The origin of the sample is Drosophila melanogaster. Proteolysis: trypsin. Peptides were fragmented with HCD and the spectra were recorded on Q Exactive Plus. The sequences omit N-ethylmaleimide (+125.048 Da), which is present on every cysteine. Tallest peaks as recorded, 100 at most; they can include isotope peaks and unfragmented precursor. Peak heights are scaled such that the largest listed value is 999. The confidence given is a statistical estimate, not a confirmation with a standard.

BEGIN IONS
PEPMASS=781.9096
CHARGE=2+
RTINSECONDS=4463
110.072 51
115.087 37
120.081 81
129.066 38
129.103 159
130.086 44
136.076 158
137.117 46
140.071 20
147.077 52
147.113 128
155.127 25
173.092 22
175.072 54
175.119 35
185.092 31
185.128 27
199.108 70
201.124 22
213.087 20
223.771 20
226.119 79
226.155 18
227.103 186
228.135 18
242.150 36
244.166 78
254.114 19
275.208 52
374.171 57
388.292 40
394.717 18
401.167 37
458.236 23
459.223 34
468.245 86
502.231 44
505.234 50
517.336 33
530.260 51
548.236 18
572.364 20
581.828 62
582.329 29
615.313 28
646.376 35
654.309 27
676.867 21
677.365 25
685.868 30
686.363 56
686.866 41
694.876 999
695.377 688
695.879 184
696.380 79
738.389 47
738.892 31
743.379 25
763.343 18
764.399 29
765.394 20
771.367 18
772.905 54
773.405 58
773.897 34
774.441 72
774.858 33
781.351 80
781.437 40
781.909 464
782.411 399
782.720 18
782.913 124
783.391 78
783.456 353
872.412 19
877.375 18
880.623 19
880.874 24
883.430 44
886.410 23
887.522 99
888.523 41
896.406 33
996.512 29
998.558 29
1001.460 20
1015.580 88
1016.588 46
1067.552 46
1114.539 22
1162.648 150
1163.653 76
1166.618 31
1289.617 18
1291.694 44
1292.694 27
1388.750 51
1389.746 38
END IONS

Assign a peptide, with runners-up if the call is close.
SSPEFQLQEELKK
Match confidence: confident

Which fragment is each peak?
y(1): 147.113
y(2): 275.208
y(3): 388.292
y(4): 517.336
y(5): 646.376
y(6): 774.441
y(7): 887.522
y(8): 1015.580
y(9): 1162.648
y(9)++: 581.828
y(10): 1291.694
y(11): 1388.750
y(11)++: 694.876
y(12)++: 738.389
b(2): 175.072
b(4): 401.167
b(5): 548.236
y(1)-H2O: 129.103
y(1)-NH3: 130.086
y(8)-NH3: 998.558
y(11)-H2O++: 685.868
y(11)-NH3++: 686.363
b(3)-H2O: 254.114
b(7)-H2O: 771.367
a(2): 147.077
p-H2O++: 772.905
p++: 781.909
SP internal: 185.092
PE-CO internal: 199.108
PE internal: 227.103
QL internal: 242.150
PEF internal: 374.171
PEFQ internal: 502.231
PEFQL internal: 615.313
PEFQLQ internal: 743.379
F immonium: 120.081
y(9)++ iso1: 582.329
y(11)-NH3++ iso1: 686.866
y(11)++ iso1: 695.377
y(11)++ iso2: 695.879
y(11)++ iso3: 696.380
y(12)++ iso1: 738.892
p-H2O++ iso1: 773.405
p++ iso1: 782.411
p++ iso2: 782.913
y(7) iso1: 888.523
y(8) iso1: 1016.588
y(9) iso1: 1163.653
y(10) iso1: 1292.694
y(11) iso1: 1389.746

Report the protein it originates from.
Signal recognition particle subunit SRP68 (Srp68, Q9VSS2), residues 474 to 486.

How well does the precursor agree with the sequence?
m/z (calc) = 781.9067; error = +3.7 ppm.

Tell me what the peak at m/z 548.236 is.
The m/z 548.236 peak is b(5), meaning the first 5 residues (SSPEF), charge 1+.